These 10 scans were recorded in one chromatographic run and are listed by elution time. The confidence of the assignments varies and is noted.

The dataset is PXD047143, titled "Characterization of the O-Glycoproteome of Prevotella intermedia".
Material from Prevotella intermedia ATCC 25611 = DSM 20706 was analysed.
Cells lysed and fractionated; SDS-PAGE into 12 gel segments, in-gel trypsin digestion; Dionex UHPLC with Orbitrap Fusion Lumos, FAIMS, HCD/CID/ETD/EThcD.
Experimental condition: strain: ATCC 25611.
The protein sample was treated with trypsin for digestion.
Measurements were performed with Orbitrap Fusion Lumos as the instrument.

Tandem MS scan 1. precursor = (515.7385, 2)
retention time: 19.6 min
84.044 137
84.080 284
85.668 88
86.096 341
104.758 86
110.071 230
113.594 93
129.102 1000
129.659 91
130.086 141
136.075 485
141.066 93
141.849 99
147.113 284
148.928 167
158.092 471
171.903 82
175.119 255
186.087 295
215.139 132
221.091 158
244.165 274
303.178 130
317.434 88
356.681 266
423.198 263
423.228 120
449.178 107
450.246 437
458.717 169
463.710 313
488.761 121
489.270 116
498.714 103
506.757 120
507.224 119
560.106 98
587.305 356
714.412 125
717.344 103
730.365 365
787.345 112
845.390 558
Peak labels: {"175.12": "y1 +R", "303.18": "y2 +Q", "450.25": "y3 +F", "587.31": "y4 +H", "730.37": "y5 +E[Methyl]", "845.39": "y6 +D", "423.20": "y6++", "458.72": "y7++ +A", "186.09": "b2 +NA", "356.68": "y5-H2O++", "158.09": "a2", "507.22": "precursor-NH3++", "84.04": "imm(Q-NH3)", "110.07": "imm(H)"}
Leading candidate: NADE[Methyl]HFQR, 0.90
Elemental formula: C43H63N15O15 | Error: -0.3 ppm

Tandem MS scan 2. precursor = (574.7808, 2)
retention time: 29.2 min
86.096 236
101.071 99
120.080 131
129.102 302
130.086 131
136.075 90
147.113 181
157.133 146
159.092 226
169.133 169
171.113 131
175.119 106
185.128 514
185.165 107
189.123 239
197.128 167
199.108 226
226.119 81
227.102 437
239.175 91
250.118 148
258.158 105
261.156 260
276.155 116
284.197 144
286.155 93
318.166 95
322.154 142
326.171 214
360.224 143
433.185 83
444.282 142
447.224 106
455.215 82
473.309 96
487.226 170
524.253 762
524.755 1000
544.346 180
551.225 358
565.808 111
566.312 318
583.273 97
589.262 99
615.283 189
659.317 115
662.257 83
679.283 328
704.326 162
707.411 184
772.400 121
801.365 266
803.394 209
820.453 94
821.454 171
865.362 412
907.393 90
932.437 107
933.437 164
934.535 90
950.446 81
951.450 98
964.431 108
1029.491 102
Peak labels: {"175.12": "y1 +R", "322.15": "y2 +M[Oxidation]", "551.23": "y5 +GGN[Deamidated]", "679.28": "y6 +Q", "865.36": "y7 +W", "433.19": "y7++", "964.43": "y8 +V", "185.13": "b2 +LA", "284.20": "b3 +V", "258.16": "y2-CH4SO", "487.23": "y5-CH4SO", "615.28": "y6-CH4SO", "662.26": "y6-NH3", "801.37": "y7-CH4SO", "157.13": "a2", "86.10": "imm(L/I)", "101.07": "imm(Q)", "159.09": "imm(W)"}
Leading candidate: LAVWQGGN[Deamidated]M[Oxidation]R, 0.98
Elemental formula: C49H77N15O15S | Error: +2.3 ppm

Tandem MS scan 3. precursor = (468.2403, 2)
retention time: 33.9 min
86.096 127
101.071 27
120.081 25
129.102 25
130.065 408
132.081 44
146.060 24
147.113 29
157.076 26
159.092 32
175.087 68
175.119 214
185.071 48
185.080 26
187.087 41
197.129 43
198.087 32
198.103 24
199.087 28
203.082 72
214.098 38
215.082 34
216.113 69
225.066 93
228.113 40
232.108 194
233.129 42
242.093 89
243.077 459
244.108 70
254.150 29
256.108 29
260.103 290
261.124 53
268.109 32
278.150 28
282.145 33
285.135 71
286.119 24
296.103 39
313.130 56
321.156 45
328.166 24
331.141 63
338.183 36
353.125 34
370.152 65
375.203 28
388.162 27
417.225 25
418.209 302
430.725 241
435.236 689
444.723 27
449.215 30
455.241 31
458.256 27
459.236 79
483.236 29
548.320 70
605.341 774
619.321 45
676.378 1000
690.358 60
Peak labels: {"175.12": "y1 +R", "338.18": "y2 +Y", "435.24": "y3 +P", "548.32": "y4 +I", "605.34": "y5 +G", "676.38": "y6 +A", "260.10": "b2 +GW[Oxidation]", "331.14": "b3 +A", "388.16": "b4 +G", "321.16": "y2-NH3", "417.23": "y3-H2O", "418.21": "y3-NH3", "242.09": "b2-H2O", "313.13": "b3-H2O", "370.15": "b4-H2O", "483.24": "b5-H2O", "232.11": "a2", "459.24": "precursor-H2O++", "233.13": "int PY-CO", "261.12": "int PY", "86.10": "imm(L/I)", "159.09": "imm(W)"}
Leading candidate: GW[Oxidation]AGIPYR, 0.75

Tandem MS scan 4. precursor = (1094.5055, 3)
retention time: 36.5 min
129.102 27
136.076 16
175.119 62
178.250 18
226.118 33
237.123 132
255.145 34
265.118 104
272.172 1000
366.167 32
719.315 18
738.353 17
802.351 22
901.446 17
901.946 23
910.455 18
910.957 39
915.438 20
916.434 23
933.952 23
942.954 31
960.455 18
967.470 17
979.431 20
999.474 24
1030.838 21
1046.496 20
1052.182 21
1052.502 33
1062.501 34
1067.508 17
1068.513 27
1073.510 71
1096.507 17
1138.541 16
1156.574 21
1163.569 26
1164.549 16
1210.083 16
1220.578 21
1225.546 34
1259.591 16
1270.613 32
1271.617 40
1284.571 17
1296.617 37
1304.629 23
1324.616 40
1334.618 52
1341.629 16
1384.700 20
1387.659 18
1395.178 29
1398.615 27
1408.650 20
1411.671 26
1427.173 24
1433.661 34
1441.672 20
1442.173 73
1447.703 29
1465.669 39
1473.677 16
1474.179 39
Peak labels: {"175.12": "y1 +R", "272.17": "y2 +P", "979.43": "y8", "1284.57": "y11 +GTF", "1398.62": "y12 +N", "265.12": "b2 +TY", "366.17": "b3 +T", "1096.51": "b9", "1225.55": "b10 +E", "1324.62": "b11 +V", "999.47": "b17++", "255.15": "y2-NH3", "237.12": "a2", "1068.51": "a9", "1296.62": "a11", "226.12": "int PQ", "136.08": "imm(Y)"}
Leading candidate: TYTPQSFRDEVM[Oxidation]GNKLNGTFIM[Dioxidation]AMNDPR, 0.20; alternatively TYTPQSFRDEVM[Oxidation]GNKLNGTFIMAM[Dioxidation]NDPR, 0.20

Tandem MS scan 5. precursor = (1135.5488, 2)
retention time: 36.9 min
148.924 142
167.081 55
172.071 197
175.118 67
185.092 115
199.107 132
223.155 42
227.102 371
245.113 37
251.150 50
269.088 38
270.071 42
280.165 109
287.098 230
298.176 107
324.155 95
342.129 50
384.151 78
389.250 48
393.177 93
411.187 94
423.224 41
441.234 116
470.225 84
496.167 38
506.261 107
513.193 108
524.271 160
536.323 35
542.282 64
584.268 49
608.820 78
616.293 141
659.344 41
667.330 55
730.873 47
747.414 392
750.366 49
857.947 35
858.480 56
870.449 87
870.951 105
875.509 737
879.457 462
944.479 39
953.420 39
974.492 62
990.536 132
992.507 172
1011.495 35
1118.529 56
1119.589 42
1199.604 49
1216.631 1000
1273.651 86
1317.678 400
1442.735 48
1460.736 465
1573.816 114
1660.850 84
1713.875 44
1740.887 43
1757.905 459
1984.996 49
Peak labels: {"175.12": "y1 +R", "389.25": "y3 +TL", "536.32": "y4 +F", "747.41": "y6 +PN", "875.51": "y7 +K", "990.54": "y8 +D", "1216.63": "y10 +PE", "608.82": "y10++", "1317.68": "y11 +T", "659.34": "y11++", "1460.74": "y12 +E[Methyl]", "730.87": "y12++", "1573.82": "y13 +I", "1660.85": "y14 +S", "1757.91": "y15 +P", "879.46": "y15++", "992.51": "y17++ +PE", "172.07": "b2 +NG", "287.10": "b3 +D", "384.15": "b4 +P", "513.19": "b5 +E", "953.42": "b9", "858.48": "y7-NH3", "1199.60": "y10-NH3", "1442.74": "y12-H2O", "1740.89": "y15-NH3", "870.45": "y15-H2O++", "870.95": "y15-NH3++", "269.09": "b3-H2O", "270.07": "b3-NH3", "496.17": "b5-NH3", "167.08": "int PS-H2O", "185.09": "int PS", "199.11": "int TP", "227.10": "int PE", "245.11": "int E[Methyl]T", "280.17": "int PSI-H2O", "298.18": "int PSI", "324.16": "int PEP", "342.13": "int DPE", "411.19": "int PEPS", "441.23": "int PSIE[Methyl]", "470.23": "int PEDK", "524.27": "int PEPSI", "542.28": "int PSIE[Methyl]T", "667.33": "int PEPSIE[Methyl]"}
Leading candidate: NGDPEPSIE[Methyl]TPEDKPNFTLR, 0.90
Elemental formula: C98H152N26O36 | Error: -1.4 ppm

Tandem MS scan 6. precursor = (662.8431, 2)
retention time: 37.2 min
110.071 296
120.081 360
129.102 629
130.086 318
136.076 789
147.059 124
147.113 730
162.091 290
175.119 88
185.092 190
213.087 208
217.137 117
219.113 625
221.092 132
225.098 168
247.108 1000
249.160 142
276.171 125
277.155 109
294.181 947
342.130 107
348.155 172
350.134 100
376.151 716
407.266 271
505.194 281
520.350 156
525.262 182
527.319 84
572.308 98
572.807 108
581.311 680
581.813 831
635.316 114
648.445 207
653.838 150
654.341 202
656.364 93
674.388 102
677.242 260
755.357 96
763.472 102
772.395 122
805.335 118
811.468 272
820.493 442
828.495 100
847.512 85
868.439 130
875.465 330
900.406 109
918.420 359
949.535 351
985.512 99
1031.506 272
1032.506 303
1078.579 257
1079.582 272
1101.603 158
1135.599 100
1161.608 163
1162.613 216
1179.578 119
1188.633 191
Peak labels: {"147.11": "y1 +K", "294.18": "y2 +F", "407.27": "y3 +L", "520.35": "y4 +L", "648.45": "y5 +K", "763.47": "y6 +D", "820.49": "y7 +G", "949.54": "y8 +E", "1078.58": "y9 +E", "1135.60": "y10 +G", "247.11": "b2 +[Delta:H(2)C(2)]-YG", "376.15": "b3 +E", "505.19": "b4 +E", "677.24": "b6 +GD", "805.34": "b7 +K", "918.42": "b8 +L", "1031.51": "b9 +L", "129.10": "y1-H2O", "130.09": "y1-NH3", "276.17": "y2-H2O", "277.16": "y2-NH3", "900.41": "b8-H2O", "162.09": "a1", "219.11": "a2", "348.16": "a3", "653.84": "precursor-H2O++", "120.08": "imm(F)", "136.08": "imm(Y)", "654.34": "precursor-H2O++ isotope", "1032.51": "b9 isotope", "1079.58": "y9 isotope"}
Leading candidate: [Delta:H(2)C(2)]-YGEEGDKLLFK, 0.75

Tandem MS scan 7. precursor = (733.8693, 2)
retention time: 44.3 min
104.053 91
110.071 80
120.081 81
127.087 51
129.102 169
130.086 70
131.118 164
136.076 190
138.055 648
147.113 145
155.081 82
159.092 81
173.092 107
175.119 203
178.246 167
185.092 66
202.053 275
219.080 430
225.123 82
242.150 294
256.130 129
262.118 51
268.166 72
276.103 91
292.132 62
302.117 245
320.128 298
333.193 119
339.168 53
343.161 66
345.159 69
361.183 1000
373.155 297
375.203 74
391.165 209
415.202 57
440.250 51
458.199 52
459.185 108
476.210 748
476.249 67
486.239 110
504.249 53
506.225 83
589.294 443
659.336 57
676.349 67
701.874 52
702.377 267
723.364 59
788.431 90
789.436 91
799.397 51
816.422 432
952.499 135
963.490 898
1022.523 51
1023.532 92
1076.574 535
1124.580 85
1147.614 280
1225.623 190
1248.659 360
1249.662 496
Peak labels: {"175.12": "y1 +R", "361.18": "y3 +GE", "476.21": "y4 +N[Deamidated]", "589.29": "y5 +I", "702.38": "y6 +I", "816.42": "y7 +N", "963.49": "y8 +F", "1076.57": "y9 +L", "1147.61": "y10 +A", "1248.66": "y11 +T", "219.08": "b2 +AM[Oxidation]", "320.13": "b3 +T", "391.17": "b4 +A", "504.25": "b5 +L", "458.20": "y4-H2O", "459.19": "y4-NH3", "799.40": "y7-NH3", "155.08": "b2-CH4SO", "256.13": "b3-CH4SO", "302.12": "b3-H2O", "373.16": "b4-H2O", "440.25": "b5-CH4SO", "486.24": "b5-H2O", "292.13": "a3", "701.87": "precursor-CH4SO++", "173.09": "int TA", "262.12": "int FN", "375.20": "int LFN", "104.05": "imm(M)", "120.08": "imm(F)", "1249.66": "y11 isotope"}
Leading candidate: AM[Oxidation]TALFNIIN[Deamidated]GER, 0.99
Elemental formula: C63H103N17O21S | Error: +0.4 ppm

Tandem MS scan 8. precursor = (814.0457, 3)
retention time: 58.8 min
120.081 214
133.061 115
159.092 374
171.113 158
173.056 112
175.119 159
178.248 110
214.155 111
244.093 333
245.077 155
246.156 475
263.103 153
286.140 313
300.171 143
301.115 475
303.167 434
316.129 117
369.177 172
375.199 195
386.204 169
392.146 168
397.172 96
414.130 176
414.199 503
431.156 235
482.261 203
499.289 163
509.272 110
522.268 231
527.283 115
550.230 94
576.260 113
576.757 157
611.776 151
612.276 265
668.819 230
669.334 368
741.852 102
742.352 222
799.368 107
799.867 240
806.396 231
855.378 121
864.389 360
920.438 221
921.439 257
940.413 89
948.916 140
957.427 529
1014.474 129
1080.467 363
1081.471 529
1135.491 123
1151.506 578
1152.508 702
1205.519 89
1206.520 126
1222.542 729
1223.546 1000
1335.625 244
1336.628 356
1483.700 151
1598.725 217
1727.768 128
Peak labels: {"175.12": "y1 +R", "246.16": "y2 +A", "375.20": "y3 +E", "522.27": "y4 +F", "669.33": "y5 +F", "806.40": "y6 +H", "920.44": "y7 +N", "1080.47": "y8 +C[Carbamidomethyl]", "1151.51": "y9 +A", "576.26": "y9++", "1222.54": "y10 +A", "611.78": "y10++", "1335.63": "y11 +L", "741.85": "y12++ +F", "799.37": "y13++ +D", "171.11": "b2 +LG", "286.14": "b3 +D", "414.20": "b4 +Q", "527.28": "b5 +L", "957.43": "b8 +WED", "1205.52": "y10-NH3", "855.38": "y14-NH3++", "397.17": "b4-NH3", "509.27": "b5-H2O", "940.41": "b8-NH3", "386.20": "a4", "499.29": "a5", "173.06": "int GD", "244.09": "int DQ", "245.08": "int ED", "263.10": "int DF", "300.17": "int LW", "301.12": "int GDQ", "316.13": "int WE", "392.15": "int EDF", "431.16": "int WED", "120.08": "imm(F)", "159.09": "imm(W)", "576.76": "y9++ isotope", "612.28": "y10++ isotope", "742.35": "y12++ isotope", "799.87": "y13++ isotope", "921.44": "y7 isotope", "1081.47": "y8 isotope", "1152.51": "y9 isotope", "1206.52": "y10-NH3 isotope", "1223.55": "y10 isotope", "1336.63": "y11 isotope"}
Leading candidate: LGDQLWEDFLAAC[Carbamidomethyl]NHFFEAR selected as M+1, 0.99
Elemental formula: C111H155N29O32S

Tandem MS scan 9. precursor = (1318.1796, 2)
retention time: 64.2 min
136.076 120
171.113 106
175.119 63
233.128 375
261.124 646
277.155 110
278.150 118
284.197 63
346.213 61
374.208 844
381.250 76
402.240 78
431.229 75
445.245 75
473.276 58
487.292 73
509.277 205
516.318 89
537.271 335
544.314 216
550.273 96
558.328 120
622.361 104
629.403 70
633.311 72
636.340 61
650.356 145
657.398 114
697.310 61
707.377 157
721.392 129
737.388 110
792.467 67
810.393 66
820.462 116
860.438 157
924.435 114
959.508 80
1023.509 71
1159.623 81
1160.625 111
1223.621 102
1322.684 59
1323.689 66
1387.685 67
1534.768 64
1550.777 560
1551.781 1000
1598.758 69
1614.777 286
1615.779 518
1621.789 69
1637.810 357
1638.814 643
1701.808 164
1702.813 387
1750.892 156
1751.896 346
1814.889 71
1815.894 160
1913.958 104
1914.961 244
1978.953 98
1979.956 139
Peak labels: {"175.12": "y1 +R", "550.27": "y4 +FNN", "697.31": "y5 +M[Oxidation]", "810.39": "y6 +L", "924.44": "y7 +N", "1023.51": "y8 +V", "1223.62": "y10 +SL", "1614.78": "y13 +PMY", "1701.81": "y14 +S", "1814.89": "y15 +L", "171.11": "b2 +VA", "284.20": "b3 +L", "381.25": "b4 +P", "544.31": "b5 +Y", "657.40": "b6 +L", "820.46": "b7 +Y", "633.31": "y5-CH4SO", "860.44": "y7-CH4SO", "959.51": "y8-CH4SO", "1159.62": "y10-CH4SO", "1322.68": "y11-CH4SO", "1550.78": "y13-CH4SO", "1637.81": "y14-CH4SO", "1750.89": "y15-CH4SO", "1913.96": "y16-CH4SO", "516.32": "a5", "629.40": "a6", "792.47": "a7", "136.08": "imm(Y)", "1160.63": "y10-CH4SO isotope", "1323.69": "y11-CH4SO isotope", "1551.78": "y13-CH4SO isotope", "1615.78": "y13 isotope", "1638.81": "y14-CH4SO isotope", "1702.81": "y14 isotope", "1751.90": "y15-CH4SO isotope", "1815.89": "y15 isotope", "1914.96": "y16-CH4SO isotope"}
Leading candidate: VALPYLYLSPMYSLVNLM[Oxidation]FNNR selected as M+1, 0.99
Elemental formula: C123H188N28O32S2

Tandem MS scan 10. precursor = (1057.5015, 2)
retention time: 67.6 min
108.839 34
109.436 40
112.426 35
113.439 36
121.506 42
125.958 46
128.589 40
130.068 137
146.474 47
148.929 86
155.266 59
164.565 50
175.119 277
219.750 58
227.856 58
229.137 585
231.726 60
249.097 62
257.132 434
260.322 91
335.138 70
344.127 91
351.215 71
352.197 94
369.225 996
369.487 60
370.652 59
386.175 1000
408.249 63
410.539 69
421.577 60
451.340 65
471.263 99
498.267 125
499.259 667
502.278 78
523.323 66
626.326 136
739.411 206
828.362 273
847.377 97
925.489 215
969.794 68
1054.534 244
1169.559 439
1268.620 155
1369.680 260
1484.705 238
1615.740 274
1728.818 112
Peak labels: {"175.12": "y1 +R", "369.23": "y3 +PP", "498.27": "y4 +E", "626.33": "y5 +Q", "739.41": "y6 +I", "925.49": "y7 +W", "1054.53": "y8 +E", "1169.56": "y9 +D", "1268.62": "y10 +V", "1369.68": "y11 +T", "1484.71": "y12 +D", "1615.74": "y13 +M", "1728.82": "y14 +L", "257.13": "b2 +[Delta:H(2)C(2)]-VM", "386.18": "b3 +E", "499.26": "b4 +L", "351.22": "y3-H2O", "352.20": "y3-NH3", "828.36": "b7-H2O", "229.14": "a2", "471.26": "a4"}
Leading candidate: [Delta:H(2)C(2)]-VMELMDTVDEWIQEPPR, 0.85
Error: +1.2 ppm